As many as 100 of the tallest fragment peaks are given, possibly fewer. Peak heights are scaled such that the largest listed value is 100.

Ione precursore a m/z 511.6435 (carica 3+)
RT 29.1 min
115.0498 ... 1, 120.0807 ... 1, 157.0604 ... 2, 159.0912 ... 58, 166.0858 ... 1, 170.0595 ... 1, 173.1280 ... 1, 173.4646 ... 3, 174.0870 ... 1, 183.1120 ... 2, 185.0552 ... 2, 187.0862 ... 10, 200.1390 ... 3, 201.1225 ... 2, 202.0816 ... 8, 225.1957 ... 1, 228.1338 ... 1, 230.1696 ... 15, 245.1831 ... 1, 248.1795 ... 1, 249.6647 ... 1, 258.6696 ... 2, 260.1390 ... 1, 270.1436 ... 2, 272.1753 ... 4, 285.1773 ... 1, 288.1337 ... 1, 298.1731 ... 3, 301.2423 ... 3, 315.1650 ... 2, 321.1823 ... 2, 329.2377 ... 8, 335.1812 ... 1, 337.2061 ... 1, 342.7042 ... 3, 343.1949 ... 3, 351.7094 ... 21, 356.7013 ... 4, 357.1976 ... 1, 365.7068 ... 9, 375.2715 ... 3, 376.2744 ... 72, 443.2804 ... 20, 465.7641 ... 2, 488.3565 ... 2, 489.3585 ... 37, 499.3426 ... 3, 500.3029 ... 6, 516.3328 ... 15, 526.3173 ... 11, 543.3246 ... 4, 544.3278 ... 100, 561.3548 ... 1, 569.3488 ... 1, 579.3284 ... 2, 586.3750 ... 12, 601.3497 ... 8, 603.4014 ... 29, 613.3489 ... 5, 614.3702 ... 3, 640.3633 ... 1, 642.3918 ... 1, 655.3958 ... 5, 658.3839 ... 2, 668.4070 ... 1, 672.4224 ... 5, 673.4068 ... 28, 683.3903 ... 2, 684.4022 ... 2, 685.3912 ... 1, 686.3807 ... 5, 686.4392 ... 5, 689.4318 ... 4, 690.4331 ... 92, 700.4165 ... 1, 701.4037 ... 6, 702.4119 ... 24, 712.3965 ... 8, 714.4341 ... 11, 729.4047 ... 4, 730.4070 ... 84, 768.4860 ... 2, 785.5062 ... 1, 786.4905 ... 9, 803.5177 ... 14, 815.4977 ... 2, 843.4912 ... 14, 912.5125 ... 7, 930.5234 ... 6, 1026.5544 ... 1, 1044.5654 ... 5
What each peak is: 376.2744 y1; 489.3585 y2; 245.1831 y2²⁺; 603.4014 y3; 690.4331 y4; 803.5177 y5; 329.2377 b1; 443.2804 b2; 544.3278 b3; 730.4070 b4; 843.4912 b5; 930.5234 b6; 1044.5654 b7; 586.3750 y3-NH3; 672.4224 y4-H2O; 673.4068 y4-NH3; 337.2061 y4-NH3²⁺; 785.5062 y5-H2O; 786.4905 y5-NH3; 526.3173 b3-H2O; 712.3965 b4-H2O; 912.5125 b6-H2O; 1026.5544 b7-H2O; 301.2423 a1; 516.3328 a3; 702.4119 a4; 815.4977 a5; 173.1280 internal-IS-CO; 174.0870 internal-SN-CO; 183.1120 internal-IS-H2O; 200.1390 internal-NL-CO; 201.1225 internal-IS; 202.0816 internal-SN; 228.1338 internal-NL; 260.1390 internal-TW-CO; 288.1337 internal-TW; 315.1650 internal-ISN; 159.0912 W immonium; 230.1696 intact tag
ID: (+229.16)-VNTWISNLK(+229.16) (prob. 99%)
Explained intensity: 80%
Cleavages seen: 8 of 8
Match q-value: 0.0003
Source protein: Cyclin dependent-like protein (CTHT_0002560, G0RZD3)
Location: 223-231
Order not fixed by the main ion series: none

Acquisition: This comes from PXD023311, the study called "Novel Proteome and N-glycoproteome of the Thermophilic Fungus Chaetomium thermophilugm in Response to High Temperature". Species sampled: Thermochaetoides thermophila. Sample conditions: strain: CGMCC 3.17990; material: mycelium; medium: CCM medium; time: 3 days growth; temperature: 30, 50 and 55 °C mixed in one TMT set; fraction: 13. Cleavage enzyme: trypsin. For these measurements the instrument was Q Exactive Plus and fragmentation was done by HCD.